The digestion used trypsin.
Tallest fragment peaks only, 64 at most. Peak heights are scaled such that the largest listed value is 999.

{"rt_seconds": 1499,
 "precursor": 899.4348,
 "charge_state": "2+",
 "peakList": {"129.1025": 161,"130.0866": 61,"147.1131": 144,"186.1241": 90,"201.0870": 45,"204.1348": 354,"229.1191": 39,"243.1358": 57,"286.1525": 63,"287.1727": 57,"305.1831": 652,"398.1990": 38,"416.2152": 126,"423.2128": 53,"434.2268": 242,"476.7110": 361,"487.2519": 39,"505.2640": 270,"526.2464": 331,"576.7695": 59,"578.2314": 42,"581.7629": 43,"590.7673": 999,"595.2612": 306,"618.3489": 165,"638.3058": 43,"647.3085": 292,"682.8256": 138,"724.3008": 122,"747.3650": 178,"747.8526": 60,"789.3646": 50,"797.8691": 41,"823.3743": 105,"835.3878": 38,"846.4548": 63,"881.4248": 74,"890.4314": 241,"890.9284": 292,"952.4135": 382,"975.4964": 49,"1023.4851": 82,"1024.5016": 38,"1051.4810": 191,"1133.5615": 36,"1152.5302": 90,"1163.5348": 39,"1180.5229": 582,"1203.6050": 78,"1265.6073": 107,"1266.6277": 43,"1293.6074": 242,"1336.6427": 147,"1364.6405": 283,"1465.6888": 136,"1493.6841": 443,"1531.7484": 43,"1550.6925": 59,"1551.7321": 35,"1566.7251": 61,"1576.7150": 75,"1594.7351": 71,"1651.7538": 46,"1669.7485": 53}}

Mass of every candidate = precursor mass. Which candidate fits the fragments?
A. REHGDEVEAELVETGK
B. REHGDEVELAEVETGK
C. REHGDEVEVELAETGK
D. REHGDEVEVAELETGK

The answer is C.

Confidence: 99%
Annotated peaks:
m/z 129.1025: y1-H2O
m/z 130.0866: y1-NH3
m/z 147.1131: y1
m/z 186.1241: y2-H2O
m/z 201.0870: int AE
m/z 204.1348: y2
m/z 229.1191: int EV
m/z 243.1358: int EL
m/z 286.1525: b2
m/z 287.1727: y3-H2O
m/z 305.1831: y3
m/z 416.2152: y4-H2O
m/z 423.2128: b3
m/z 434.2268: y4
m/z 476.7110: b8++
m/z 487.2519: y5-H2O
m/z 505.2640: y5
m/z 526.2464: b9++
m/z 578.2314: b5-NH3
m/z 581.7629: b10-H2O++
m/z 590.7673: b10++
m/z 595.2612: b5
m/z 618.3489: y6
m/z 638.3058: b11-H2O++
m/z 647.3085: b11++
m/z 682.8256: b12++
m/z 724.3008: b6
m/z 747.8526: y14-H2O++
m/z 789.3646: b14-NH3++
m/z 797.8691: b14++
m/z 823.3743: b7
m/z 846.4548: y8
m/z 890.4314: precursor-H2O++
m/z 890.9284: precursor-NH3++
m/z 952.4135: b8
m/z 975.4964: y9
m/z 1023.4851: a9
m/z 1051.4810: b9
m/z 1152.5302: a10
m/z 1180.5229: b10
m/z 1203.6050: y11
m/z 1265.6073: a11
m/z 1293.6074: b11
m/z 1336.6427: a12
m/z 1364.6405: b12
m/z 1465.6888: a13
m/z 1493.6841: b13
m/z 1576.7150: b14-H2O
m/z 1594.7351: b14
m/z 1651.7538: b15